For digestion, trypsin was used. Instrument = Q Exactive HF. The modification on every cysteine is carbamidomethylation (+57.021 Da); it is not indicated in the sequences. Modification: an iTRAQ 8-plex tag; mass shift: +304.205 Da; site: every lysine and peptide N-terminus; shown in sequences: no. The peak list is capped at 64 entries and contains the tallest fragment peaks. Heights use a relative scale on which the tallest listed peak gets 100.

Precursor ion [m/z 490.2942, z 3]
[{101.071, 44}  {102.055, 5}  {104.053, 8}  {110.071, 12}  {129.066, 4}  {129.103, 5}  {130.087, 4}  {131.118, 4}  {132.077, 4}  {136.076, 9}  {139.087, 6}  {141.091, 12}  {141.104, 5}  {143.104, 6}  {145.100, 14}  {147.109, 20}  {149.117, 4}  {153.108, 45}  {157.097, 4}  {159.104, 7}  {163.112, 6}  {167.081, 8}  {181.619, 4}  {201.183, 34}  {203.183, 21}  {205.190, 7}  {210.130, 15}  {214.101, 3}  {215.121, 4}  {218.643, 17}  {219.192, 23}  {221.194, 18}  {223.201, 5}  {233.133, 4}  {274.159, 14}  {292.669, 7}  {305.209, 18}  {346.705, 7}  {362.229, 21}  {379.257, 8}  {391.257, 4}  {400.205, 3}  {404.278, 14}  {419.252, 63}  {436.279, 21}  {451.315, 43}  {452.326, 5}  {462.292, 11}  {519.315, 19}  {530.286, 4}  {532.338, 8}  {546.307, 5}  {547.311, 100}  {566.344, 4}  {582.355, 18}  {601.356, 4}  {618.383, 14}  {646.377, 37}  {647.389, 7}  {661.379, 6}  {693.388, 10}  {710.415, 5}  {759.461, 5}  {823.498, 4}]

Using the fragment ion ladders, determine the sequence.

The precursor at m/z 490.2942, charge 3+, has a neutral mass of 1467.861 Da.

y ladder (C-terminus first), start = water + proton (19.018):
y1 451.315: +432.297 = K(+304.21)
y2 582.355: +131.040 = M
y3 710.415: +128.060 = Q
y4 823.498: +113.083 = L/I
Step from the final y ion to the whole peptide (MH+): 645.37 = unidentified residues

For the b series, read from the N-terminus and start from a proton (1.007):
b1 419.252: +418.245 = N with the terminal +304.21
b2 547.311: +128.059 = Q
b3 646.377: +99.066 = V
b4 759.461: +113.084 = L/I
Gap from the last b ion to MH+ - H2O: 691.40 = unidentified residues

For the matched peptide, NQVIQMK, the calculated mass is 1467.869 Da. Note that the steps do not separate L from I.

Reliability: secure
Assignments: 101.071 = imm Q; 104.053 = imm M; 305.209 = cleaved tag; 391.257 = a1; 419.252 = b1; 451.315 = y1; 519.315 = a2; 530.286 = b2-NH3; 547.311 = b2; 582.355 = y2; 618.383 = a3; 646.377 = b3; 693.388 = y3-NH3; 710.415 = y3; 759.461 = b4; 823.498 = y4